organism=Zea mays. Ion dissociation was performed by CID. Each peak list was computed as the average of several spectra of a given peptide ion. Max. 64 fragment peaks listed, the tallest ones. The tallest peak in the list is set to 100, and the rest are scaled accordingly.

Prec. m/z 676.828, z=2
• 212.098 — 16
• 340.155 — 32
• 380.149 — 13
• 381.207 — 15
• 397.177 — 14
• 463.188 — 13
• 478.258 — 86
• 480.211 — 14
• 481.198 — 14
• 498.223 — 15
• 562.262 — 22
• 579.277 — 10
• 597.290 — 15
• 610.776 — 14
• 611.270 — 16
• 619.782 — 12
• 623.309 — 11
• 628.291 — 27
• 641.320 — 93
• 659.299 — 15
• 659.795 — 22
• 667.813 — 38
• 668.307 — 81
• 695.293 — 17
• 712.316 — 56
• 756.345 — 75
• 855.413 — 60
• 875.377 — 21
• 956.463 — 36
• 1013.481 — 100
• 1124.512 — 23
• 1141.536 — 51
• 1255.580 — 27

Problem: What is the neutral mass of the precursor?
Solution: It is 1351.641 Da, since (m/z − 1.00728) × 2 gives that value.

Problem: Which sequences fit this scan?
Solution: PNQGTVDYPSFK
How sure: 99%

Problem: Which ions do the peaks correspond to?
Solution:
b2: 212.098
b3: 340.155
b4-NH3: 380.149
y3: 381.207
b4: 397.177
y4: 478.258
b5-H2O: 480.211
b5-NH3: 481.198
b5: 498.223
y10-H2O²⁺: 562.262
b6-H2O: 579.277
b6: 597.290
y11-NH3²⁺: 619.782
y5-H2O: 623.309
y11²⁺: 628.291
y5: 641.320
prec-H2O²⁺: 667.813
prec-NH3²⁺: 668.307
b7-NH3: 695.293
b7: 712.316
y6: 756.345
y7: 855.413
b8: 875.377
y8: 956.463
y9: 1013.481
y10-NH3: 1124.512
y10: 1141.536
y11: 1255.580

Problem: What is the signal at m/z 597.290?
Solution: m/z 597.290 is identified as b6, representing the first 6 residues (PNQGTV), charge 1+.